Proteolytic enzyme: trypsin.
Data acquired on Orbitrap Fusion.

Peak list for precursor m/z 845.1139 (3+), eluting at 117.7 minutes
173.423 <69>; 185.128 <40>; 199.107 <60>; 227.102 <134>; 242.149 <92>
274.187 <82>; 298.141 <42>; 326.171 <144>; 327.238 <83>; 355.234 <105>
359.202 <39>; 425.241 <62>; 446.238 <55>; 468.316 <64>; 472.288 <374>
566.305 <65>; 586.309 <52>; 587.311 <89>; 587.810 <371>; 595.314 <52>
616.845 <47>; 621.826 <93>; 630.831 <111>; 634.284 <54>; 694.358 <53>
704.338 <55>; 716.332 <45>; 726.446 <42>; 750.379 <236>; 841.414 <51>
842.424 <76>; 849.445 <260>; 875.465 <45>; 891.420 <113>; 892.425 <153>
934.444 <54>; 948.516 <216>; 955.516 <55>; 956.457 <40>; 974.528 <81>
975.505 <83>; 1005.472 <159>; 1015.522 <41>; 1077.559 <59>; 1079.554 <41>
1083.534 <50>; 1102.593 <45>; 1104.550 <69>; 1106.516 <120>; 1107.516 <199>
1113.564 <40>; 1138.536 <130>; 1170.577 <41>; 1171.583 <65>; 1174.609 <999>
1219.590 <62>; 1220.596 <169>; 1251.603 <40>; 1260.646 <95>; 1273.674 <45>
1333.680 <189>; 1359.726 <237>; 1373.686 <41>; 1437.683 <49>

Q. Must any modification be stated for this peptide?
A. Modifications to report: none.

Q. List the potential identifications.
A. ATGEQFKLVQSAVPEVVYDPISR, 0.99

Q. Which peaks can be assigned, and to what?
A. 472.29 is y4 | 587.31 is y5 | 750.38 is y6 | 849.45 is y7 | 948.52 is y8 | 1077.56 is y9 | 1174.61 is y10 | 587.81 is y10^2 | 1273.67 is y11 | 634.28 is b6 | 875.47 is b8 | 974.53 is b9 | 1102.59 is b10 | 595.31 is b11^2 | 1260.65 is b12 | 630.83 is b12^2 | 1359.73 is b13 | 586.31 is b11-18^2 | 621.83 is b12-18^2 | 199.11 is int. PE-28 | 227.10 is int. PE | 326.17 is int. VPE | 425.24 is int. VPEV
Likely interfering peptide: AIGIIITNPEFEDVR, charge 2, m/z 843.96; its peaks: 185.13 is b2 | 242.15 is b3 | 274.19 is y2 | 355.23 is b4 | 468.32 is b5 | 891.42 is y7 | 1106.52 is y9 | 1219.59 is y10